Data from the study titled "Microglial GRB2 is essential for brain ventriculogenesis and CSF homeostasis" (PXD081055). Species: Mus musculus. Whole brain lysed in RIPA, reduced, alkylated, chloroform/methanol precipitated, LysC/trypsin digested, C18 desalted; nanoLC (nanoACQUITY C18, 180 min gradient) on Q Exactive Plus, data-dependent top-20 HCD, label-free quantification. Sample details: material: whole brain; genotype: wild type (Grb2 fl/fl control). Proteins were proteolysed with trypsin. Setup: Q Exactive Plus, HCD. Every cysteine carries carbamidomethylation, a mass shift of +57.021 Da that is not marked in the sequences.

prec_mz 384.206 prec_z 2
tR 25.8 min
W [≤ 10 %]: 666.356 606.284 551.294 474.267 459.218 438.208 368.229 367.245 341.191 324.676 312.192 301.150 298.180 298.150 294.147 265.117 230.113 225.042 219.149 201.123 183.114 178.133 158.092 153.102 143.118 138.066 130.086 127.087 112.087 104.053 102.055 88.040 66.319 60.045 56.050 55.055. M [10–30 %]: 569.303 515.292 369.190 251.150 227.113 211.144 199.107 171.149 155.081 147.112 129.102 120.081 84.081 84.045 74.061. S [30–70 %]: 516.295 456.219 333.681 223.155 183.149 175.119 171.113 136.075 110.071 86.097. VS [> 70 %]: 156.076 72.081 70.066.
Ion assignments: 70.07 = Imm-P; 156.08 = y1; 86.10 = Imm-L/I; 110.07 = Imm-H; 456.22 = y5; 183.15 = internal PL-CO; 171.11 = a2; 333.68 = y7²⁺; 227.11 = y2; 569.30 = y6; 74.06 = a1; 199.11 = b2; 211.14 = internal PL; 369.19 = y4; 298.15 = y3; 230.11 = internal SAA; 324.68 = y7-H2O²⁺; 201.12 = internal LS; 301.15 = internal SAAA; 551.29 = y6-H2O; 183.11 = internal LS-H2O; 438.21 = y5-H2O; 138.07 = y1-H2O; 60.05 = Imm-S; 312.19 = b3; 666.36 = y7
ID: TPLSAAAH
Confidence in the match: very high
Theoretical neutral mass: 766.3974 Da | Share of listed intensity explained: 54% | Cleavages seen: 7 of 7 | Order taken from the database: none